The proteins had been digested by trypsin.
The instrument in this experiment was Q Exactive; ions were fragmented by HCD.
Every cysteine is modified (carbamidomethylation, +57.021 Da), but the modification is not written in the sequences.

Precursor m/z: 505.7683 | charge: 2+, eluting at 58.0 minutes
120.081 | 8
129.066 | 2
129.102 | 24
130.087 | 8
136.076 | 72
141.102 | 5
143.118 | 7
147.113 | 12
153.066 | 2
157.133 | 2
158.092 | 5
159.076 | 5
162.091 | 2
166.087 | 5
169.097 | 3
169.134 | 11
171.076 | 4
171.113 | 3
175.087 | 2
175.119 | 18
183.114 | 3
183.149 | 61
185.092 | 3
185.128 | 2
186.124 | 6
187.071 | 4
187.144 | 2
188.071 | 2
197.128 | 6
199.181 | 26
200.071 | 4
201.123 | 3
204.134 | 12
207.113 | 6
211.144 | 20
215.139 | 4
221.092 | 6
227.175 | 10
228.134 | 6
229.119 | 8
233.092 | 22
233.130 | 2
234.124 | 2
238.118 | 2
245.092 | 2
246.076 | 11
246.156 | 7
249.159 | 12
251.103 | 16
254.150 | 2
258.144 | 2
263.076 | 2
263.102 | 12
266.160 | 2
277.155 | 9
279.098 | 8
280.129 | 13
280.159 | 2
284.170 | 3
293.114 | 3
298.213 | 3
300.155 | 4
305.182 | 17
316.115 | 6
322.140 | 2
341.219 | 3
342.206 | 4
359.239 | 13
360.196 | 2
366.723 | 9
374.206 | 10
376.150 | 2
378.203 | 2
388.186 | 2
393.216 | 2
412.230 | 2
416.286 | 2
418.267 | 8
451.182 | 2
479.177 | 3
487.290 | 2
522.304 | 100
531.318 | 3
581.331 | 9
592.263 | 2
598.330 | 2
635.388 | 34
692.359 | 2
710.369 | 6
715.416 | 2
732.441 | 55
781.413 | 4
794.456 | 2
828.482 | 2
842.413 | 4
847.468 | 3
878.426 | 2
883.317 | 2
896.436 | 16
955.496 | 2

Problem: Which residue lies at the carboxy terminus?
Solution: Arginine [R].

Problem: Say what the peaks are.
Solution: 136.076 (immonium Y), 158.092 (y1-NH3+), 175.119 (y1+), 246.156 (y2+), 251.103 (a2+), 279.098 (b2+), 359.239 (y3+), 366.723 (y6++), 374.206 (int(PIY)), 376.150 (b3+), 487.290 (int(PIYI)), 522.304 (y4+), 635.388 (y5+), 715.416 (y6-NH3+), 732.441 (y6+), 847.468 (y7+)

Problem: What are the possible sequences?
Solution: YDPIYIAR
Probability correct: 99%